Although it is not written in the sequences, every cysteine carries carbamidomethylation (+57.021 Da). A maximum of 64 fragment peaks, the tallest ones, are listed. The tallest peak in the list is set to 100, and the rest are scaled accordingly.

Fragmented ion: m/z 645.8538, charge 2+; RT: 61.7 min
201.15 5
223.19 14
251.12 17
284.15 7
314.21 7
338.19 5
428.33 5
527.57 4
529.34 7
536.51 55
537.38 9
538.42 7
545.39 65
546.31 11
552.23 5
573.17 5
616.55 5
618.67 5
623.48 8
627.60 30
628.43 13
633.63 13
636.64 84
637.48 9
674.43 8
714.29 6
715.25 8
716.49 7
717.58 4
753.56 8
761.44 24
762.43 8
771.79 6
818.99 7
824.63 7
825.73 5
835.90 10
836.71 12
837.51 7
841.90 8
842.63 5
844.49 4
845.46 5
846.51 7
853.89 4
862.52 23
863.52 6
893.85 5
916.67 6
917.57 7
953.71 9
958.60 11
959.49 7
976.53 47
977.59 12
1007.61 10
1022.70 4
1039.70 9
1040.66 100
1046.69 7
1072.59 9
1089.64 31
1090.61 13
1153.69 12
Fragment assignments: {"223.19": "a2+", "251.12": "b2+", "284.15": "y2+", "338.19": "b3+", "636.64": "parent-H2O++", "753.56": "y6+", "824.63": "y7+", "825.73": "y7+ isotope", "953.71": "y8+", "1007.61": "b9+", "1022.70": "y9-H2O+", "1040.66": "y9+", "1089.64": "b10-NH3+", "1090.61": "b10-NH3+ isotope", "1153.69": "y10+"}
Peptide candidates:
1. HISEALNLEVR[+10.0083] (0.98)
Chemical formula: C49[13C]6H93N13[15N]4O18
Calculated monoisotopic mass: 1289.6967 Da
Error: -2.8 ppm
Share of listed intensity explained: 37%
Bond coverage: 6 of 10
Order taken from the database: L6-E9, V10-R11

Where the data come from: Organism of origin: Staphylococcus aureus subsp. aureus str. Newman. The protease here was trypsin. The peptide ions were fragmented by CID. Fragment masses are of low resolution, good to about 0.5 m/z.